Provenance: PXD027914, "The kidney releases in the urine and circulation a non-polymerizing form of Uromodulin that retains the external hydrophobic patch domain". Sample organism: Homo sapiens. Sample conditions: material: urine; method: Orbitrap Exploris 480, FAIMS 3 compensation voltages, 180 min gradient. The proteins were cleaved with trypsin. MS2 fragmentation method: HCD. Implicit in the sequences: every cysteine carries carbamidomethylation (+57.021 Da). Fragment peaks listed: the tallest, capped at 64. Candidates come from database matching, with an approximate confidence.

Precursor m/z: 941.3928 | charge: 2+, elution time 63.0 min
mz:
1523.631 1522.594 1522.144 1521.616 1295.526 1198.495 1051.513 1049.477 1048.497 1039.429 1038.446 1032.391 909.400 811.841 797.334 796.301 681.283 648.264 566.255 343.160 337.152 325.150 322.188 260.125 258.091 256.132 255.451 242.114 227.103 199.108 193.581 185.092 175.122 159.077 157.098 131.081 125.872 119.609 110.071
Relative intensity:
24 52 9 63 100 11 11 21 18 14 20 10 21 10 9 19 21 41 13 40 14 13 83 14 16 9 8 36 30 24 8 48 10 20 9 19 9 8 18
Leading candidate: SATTPEPCELDDEDFR
ID confidence: firm
Theoretical neutral mass: 1880.7734 Da
Matched intensity: 65%
Bond coverage: 11 of 15
Source protein: Monocyte differentiation antigen CD14 (CD14, P08571)
Neutral mass: 1880.771 Da
Specificity: one end was not made by the enzyme
Annotated peaks: y10 1295.526 | y2 322.188 | y12 1521.616 | y10^2 648.264 | b4-H2O 343.160 | b3-H2O 242.114 | internal PE 227.103 | internal TP 199.108 | y5 681.283 | y7 909.400 | b2 159.077 | y8 1038.446 | a2 131.081 | y6 796.301 | internal PC 258.091 | b3 260.125 | y4 566.255 | y1 175.122 | y13^2 811.841